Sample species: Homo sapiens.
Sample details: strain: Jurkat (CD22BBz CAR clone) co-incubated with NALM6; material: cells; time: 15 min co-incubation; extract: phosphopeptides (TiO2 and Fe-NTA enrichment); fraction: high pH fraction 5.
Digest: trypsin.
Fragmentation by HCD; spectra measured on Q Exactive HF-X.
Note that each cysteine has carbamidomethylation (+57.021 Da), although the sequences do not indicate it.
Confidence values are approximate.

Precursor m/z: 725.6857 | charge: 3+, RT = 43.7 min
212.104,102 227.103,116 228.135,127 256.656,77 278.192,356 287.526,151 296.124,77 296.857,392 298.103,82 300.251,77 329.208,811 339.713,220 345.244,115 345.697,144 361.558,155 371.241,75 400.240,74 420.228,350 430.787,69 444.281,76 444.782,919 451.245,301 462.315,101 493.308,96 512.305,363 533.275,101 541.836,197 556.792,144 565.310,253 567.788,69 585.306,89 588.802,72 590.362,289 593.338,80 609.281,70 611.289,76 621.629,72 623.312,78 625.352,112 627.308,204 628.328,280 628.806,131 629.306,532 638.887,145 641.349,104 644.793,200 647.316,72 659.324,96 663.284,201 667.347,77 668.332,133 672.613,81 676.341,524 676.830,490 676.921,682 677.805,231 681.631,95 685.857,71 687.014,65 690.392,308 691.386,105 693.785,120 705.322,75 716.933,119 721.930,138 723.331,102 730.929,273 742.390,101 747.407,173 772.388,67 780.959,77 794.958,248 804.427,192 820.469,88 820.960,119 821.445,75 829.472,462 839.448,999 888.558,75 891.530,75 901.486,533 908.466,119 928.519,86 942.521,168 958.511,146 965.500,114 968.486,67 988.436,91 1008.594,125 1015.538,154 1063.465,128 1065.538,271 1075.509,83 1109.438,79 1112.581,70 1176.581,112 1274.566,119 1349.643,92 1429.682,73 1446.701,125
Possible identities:
- S(+79.97)PAR(+6.02)PQPGEGPGGPGGPPEVSR(+6.02) (99%)
PTMs: phosphorylation on S1, a heavy SILAC label on R4 and a heavy SILAC label on R22; Molecular formula: C76[13C]12H140N29O33P; Calculated mass: 2174.0309 Da; Backbone bonds with an ion: 10 of 21; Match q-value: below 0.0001; Protein match: Pleckstrin homology domain-containing family A member 4 (PLEKHA4, Q9H4M7); Location: 164-185; Measured neutral mass: 2174.035 Da; Order not fixed by the main ion series: S1-Q6, P7-E9, P18-R22
Labelled peaks: int. GPG 212.104, y6^2+ 345.697, b4-H3PO4 400.240, y9^2+ 451.245, y12^2+ 556.792, y13^2+ 585.306, b13-H3PO4^2+ 588.802, y5 593.338, b12^2+ 609.281, b6-H3PO4 625.352, b14-NH3^2+ 677.805, y6 690.392, b6-H2O 705.322, b6 723.331, y7 747.407, y8 804.427, y9 901.486, b9-H3PO4 908.466, y10 958.511, b10-H3PO4 965.500, b9-H2O 988.436, y11 1015.538, b10 1063.465, y12 1112.581, b13-H3PO4 1176.581, b13 1274.566